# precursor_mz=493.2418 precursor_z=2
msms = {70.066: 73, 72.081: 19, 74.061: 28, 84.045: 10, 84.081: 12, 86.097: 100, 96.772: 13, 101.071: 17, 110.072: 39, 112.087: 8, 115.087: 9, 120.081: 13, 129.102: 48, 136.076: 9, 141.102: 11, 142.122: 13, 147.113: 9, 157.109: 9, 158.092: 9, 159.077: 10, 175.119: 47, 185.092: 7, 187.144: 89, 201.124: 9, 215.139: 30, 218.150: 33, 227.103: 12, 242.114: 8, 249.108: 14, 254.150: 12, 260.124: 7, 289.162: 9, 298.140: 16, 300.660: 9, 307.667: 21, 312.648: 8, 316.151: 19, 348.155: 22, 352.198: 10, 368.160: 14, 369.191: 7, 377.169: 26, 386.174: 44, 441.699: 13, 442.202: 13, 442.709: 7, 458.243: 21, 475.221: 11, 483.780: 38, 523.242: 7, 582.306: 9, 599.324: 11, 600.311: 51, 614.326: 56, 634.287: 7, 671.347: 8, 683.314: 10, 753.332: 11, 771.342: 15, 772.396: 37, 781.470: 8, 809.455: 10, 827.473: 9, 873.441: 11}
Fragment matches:
ion	m/z
y2	249.108
y5	634.287
y6	771.342
y7^2	442.709
b2	215.139
b3	352.198
b5	600.311
b5^2	300.660
b6^2	369.191
y3-18	368.160
y6-18	753.332
y6-18^2	377.169
b5-18	582.306
a1	74.061
a2	187.144
internal HTFH	523.242
immonium E-18	84.045
immonium L/I	86.097
immonium H	110.072
immonium F	120.081
Best candidate: TIHTFHTE (95%)
Modified residues: none | Molecular formula: C44H64N12O14 | Theoretical neutral mass: 984.4665 Da | Mass error: +2.6 ppm | Bonds covered: 5 of 7 | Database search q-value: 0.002 | Peptide ends: one end was not made by the enzyme | Residues whose order the peaks leave open: T4-F5, T7-E8

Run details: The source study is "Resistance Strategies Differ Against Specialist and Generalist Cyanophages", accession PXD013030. Recorded for this sample: organism: Synechococcus; treatment: cyanophage infection. The peptides come from proteins digested with trypsin. Instrument: Q Exactive; fragmentation: HCD.